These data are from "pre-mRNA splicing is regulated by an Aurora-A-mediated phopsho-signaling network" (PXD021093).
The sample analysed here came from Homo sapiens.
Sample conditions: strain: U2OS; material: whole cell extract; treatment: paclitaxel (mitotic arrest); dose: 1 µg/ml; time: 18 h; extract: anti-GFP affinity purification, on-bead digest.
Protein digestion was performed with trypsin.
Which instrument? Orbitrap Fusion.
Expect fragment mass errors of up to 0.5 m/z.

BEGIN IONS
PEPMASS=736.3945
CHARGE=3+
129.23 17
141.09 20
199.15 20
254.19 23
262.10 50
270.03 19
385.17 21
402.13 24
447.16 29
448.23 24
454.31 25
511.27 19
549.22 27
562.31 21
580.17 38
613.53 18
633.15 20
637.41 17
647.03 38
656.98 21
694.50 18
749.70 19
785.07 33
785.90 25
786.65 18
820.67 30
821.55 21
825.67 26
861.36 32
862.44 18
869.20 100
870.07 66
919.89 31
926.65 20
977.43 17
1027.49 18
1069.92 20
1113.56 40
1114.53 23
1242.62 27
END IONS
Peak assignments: nothing assigned
Top hit: no reliable match